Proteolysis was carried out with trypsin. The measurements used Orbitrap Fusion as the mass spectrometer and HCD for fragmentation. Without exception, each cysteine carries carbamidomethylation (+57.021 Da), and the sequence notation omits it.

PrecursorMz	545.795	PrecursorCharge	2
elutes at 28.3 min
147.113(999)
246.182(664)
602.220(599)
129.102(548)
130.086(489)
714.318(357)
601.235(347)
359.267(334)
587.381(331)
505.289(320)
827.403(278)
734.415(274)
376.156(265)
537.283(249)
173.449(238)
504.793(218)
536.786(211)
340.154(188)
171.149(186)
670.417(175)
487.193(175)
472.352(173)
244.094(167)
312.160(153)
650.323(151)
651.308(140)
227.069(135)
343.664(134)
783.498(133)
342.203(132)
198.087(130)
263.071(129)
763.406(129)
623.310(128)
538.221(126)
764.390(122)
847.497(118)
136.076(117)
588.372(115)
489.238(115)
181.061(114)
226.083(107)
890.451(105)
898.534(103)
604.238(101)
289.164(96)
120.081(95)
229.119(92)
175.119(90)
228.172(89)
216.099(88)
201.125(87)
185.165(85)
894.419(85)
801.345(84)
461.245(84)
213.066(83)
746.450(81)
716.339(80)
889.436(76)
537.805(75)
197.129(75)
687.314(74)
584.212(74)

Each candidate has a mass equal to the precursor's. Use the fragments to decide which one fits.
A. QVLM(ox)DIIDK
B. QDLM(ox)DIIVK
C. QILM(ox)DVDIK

Candidate B, QDLM(ox)DIIVK.

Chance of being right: 99%
Identified fragments: 147.11 (y1+), 246.18 (y2+), 359.27 (y3+), 472.35 (y4+), 587.38 (y5+), 734.42 (y6+), 847.50 (y7+), 244.09 (b2+), 129.10 (y1-H2O+), 130.09 (y1-NH3+), 228.17 (y2-H2O+), 670.42 (y6-CH4SO+), 783.50 (y7-CH4SO+), 898.53 (y8-CH4SO+), 226.08 (b2-H2O+), 227.07 (b2-NH3+), 340.15 (b3-NH3+), 487.19 (b4-NH3+), 601.24 (b5-H2O+), 602.22 (b5-NH3+), 714.32 (b6-H2O+), 827.40 (b7-H2O+), 216.10 (a2+), 536.79 (parent-H2O++), 537.28 (parent-NH3++), 201.13 (int(DL-CO)), 229.12 (int(DL)), 263.07 (int(M(ox)D)), 342.20 (int(DII)), 376.16 (int(DLM(ox))), 489.24 (int(LM(ox)DI))